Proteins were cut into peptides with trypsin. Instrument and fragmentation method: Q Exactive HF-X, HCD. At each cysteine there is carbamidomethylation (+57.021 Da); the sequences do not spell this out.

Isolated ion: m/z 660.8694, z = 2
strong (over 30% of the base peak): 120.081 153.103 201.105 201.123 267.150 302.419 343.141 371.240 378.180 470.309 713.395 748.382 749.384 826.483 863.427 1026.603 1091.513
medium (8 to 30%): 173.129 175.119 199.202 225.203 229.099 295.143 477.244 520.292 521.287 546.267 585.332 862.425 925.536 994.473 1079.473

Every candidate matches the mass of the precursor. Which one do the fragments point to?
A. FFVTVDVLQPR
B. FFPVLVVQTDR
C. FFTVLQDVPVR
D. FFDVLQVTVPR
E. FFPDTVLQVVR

FFTVLQDVPVR (C). Looking at matched b and y ions, we get 4 for A, 3 for B, 9 for C, 4 for D and 3 for E.

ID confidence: 0.99
Matched peaks: 175.119 = y1 | 371.240 = y3 | 470.309 = y4 | 585.332 = y5 | 713.395 = y6 | 826.483 = y7 | 925.536 = y8 | 1026.603 = y9 | 295.143 = b2 | 378.180 = b3-H2O | 477.244 = b4-H2O | 267.150 = a2 | 173.129 = int(TV-CO) | 201.123 = int(TV) | 120.081 = imm F